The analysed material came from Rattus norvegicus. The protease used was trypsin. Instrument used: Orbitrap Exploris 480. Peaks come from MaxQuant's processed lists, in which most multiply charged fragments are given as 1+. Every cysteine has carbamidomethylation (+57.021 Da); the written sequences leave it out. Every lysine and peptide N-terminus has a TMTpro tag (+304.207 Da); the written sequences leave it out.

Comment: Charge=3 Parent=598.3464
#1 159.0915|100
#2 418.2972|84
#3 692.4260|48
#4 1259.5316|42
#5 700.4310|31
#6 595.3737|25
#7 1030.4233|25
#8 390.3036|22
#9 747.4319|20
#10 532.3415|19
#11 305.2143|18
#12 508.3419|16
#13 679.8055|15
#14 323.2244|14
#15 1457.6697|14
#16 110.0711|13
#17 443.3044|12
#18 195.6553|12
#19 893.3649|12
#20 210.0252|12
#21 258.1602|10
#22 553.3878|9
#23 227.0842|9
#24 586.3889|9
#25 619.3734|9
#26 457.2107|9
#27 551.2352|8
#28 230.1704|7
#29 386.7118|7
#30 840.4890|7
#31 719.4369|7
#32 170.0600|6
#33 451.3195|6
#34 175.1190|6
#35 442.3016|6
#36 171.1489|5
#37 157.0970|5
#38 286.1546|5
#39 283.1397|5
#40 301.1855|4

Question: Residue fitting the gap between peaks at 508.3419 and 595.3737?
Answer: Gap: 87.0318 | Match: serine (S) | Residue mass: 87.0320

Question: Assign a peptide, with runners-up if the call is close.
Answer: IPANWTNPSGK (confidence 99%)

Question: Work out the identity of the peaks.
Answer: 159.09: imm W | 283.14: int. PAN | 305.21: intact tag | 390.30: a1+ | 418.30: b1+ | 451.32: y1+ | 508.34: y2+ | 586.39: b3+ | 595.37: y3+ | 692.43: y4+ | 700.43: b4+

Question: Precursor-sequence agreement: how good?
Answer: +2.5 ppm, based on a calculated m/z of 598.3449.

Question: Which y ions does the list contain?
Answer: y1, y2, y3 and y4.

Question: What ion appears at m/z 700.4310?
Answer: m/z 700.4310 is b4+: the first 4 residues (IPAN), charge 1+.

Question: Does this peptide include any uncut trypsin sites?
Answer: No missed cleavages.